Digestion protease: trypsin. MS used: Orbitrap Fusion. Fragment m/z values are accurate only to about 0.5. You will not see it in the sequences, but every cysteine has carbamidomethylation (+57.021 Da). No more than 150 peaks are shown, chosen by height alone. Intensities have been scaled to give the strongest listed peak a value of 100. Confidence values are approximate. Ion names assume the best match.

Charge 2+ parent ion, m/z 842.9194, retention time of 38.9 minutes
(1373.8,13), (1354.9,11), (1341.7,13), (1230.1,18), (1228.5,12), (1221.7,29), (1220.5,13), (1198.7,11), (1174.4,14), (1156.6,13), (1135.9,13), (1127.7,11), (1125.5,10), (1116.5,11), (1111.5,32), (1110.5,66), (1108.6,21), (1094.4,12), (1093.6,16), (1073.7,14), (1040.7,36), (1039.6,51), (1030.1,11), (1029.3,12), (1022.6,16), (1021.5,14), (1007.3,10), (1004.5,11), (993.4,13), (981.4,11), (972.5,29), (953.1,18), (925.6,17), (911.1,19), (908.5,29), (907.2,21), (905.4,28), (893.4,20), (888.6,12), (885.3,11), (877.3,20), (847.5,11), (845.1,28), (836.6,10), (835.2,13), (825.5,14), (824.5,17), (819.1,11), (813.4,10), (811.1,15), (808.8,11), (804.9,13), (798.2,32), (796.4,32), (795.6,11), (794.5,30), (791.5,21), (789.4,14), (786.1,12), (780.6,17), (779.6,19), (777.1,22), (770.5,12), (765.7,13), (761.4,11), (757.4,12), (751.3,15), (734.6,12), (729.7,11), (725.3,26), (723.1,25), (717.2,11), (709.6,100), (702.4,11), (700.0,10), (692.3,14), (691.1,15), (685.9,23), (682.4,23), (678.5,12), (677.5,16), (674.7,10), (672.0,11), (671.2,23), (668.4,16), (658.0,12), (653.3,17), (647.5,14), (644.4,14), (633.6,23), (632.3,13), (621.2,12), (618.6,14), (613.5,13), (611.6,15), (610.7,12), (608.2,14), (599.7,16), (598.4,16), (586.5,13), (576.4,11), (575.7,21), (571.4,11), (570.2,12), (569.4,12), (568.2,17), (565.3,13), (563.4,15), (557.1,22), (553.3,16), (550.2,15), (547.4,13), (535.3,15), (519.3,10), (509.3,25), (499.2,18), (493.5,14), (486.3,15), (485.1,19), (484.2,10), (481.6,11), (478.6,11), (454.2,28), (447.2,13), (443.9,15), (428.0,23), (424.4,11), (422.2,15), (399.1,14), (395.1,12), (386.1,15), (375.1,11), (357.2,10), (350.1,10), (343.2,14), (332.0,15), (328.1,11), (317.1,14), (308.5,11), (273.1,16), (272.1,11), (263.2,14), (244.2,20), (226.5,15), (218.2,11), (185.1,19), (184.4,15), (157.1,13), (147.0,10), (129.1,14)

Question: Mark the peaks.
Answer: 147.0 y1+ +K; 218.2 y2+ +A; 317.1 y3+ +V; 454.2 y4+ +H; 682.4 y6+ +LD; 796.4 y7+ +N; 925.6 y8+ +E; 1039.6 y9+ +N; 1110.5 y10+ +A; 185.1 b2+ +AL; 447.2 b4+ +FD; 1116.5 b10+; 129.1 y1-H2O+; 1021.5 y9-H2O+; 157.1 a2+; 1040.7 y9+ isotope; 1111.5 y10+ isotope

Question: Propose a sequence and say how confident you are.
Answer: ALFDQANENLDHVAK
Match probability: 0.99